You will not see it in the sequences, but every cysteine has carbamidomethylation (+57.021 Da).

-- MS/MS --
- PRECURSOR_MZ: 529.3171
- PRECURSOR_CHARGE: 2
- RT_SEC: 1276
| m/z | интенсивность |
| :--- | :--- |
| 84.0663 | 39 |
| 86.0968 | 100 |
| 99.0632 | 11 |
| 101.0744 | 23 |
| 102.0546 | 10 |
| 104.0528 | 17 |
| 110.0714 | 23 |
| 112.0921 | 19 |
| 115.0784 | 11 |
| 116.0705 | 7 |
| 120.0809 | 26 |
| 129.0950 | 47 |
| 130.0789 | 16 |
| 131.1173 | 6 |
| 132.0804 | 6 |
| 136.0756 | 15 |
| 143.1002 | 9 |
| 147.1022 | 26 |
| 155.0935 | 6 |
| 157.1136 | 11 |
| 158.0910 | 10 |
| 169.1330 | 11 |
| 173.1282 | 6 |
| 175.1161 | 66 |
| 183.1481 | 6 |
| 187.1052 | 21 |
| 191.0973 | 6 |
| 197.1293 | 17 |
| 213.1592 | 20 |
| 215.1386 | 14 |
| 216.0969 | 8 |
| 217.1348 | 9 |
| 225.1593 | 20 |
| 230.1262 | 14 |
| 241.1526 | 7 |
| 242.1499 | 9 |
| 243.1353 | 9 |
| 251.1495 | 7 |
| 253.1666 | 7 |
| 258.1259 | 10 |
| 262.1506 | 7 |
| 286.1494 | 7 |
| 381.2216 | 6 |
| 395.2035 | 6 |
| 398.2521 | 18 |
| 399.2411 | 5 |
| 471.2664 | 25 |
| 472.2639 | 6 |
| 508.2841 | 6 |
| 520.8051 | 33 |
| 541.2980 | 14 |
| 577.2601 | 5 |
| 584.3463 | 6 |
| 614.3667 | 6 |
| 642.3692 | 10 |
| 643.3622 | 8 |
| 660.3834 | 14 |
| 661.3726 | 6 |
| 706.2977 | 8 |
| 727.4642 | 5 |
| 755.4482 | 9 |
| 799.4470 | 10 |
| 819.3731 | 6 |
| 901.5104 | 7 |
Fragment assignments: 175.1161 -> y1+ +R; 660.3834 -> y5+; 901.5104 -> y7+ +LQ; 398.2521 -> b3+ +RLQ; 642.3692 -> b5+ +PF; 755.4482 -> b6+ +L; 158.0910 -> y1-NH3+; 286.1494 -> y2-NH3+; 399.2411 -> y3-NH3+; 643.3622 -> y5-NH3+; 253.1666 -> b2-NH3+; 381.2216 -> b3-NH3+; 520.8051 -> prec-NH3++; 86.0968 -> imm L/I; 120.0809 -> imm F
Top hit: RLQPFLQR, 99%
Chemical formula: C48H80N16O11; Calculated mass: 1056.6192 Da; Intensity explained: 35%; Backbone bonds with an ion: 5 of 7; Protein match: Large proline-rich protein BAG6 (Bag6, Q9Z1R2); Position in protein: 290-297; Protein's organism: Mus musculus; Measured neutral mass: 1056.620 Da

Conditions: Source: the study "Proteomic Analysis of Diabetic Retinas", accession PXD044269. The sample was obtained from Mus musculus. The sample was digested using trypsin. Instrument of acquisition: LTQ Orbitrap Velos.